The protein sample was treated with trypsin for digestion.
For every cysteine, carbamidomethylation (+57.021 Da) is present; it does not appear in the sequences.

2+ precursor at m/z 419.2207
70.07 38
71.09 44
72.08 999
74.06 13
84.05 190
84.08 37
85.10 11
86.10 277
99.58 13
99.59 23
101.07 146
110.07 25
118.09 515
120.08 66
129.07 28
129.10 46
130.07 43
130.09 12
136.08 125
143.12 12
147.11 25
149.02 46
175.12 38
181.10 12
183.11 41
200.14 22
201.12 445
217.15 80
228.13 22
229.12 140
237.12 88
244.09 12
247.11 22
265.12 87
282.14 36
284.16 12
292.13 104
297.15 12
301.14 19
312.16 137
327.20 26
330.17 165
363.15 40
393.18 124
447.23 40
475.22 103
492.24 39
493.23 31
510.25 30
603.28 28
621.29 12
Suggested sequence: DLTYQVV
P(correct): 95%
Formula: C38H60N8O13
Theoretical neutral mass: 836.4280 Da
Precursor mass error: -1.4 ppm
Cleavages seen: 5 of 6
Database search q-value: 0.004
Measured neutral mass: 836.427 Da
Ion assignments:
- V immonium, 72.08
- T immonium, 74.06
- Q-NH3 immonium, 84.05
- L/I immonium, 86.10
- Q immonium, 101.07
- y1, 118.09
- Y immonium, 136.08
- QV-CO internal, 200.14
- a2, 201.12
- y2, 217.15
- QV internal, 228.13
- b2, 229.12
- TY-CO internal, 237.12
- TY-H2O internal, 247.11
- TY internal, 265.12
- YQ internal, 292.13
- b3-H2O, 312.16
- y3-H2O, 327.20
- b3, 330.17
- TYQ internal, 393.18
- b4-H2O, 475.22
- TYQV internal, 492.24
- b4, 493.23
- b5-H2O, 603.28
- b5, 621.29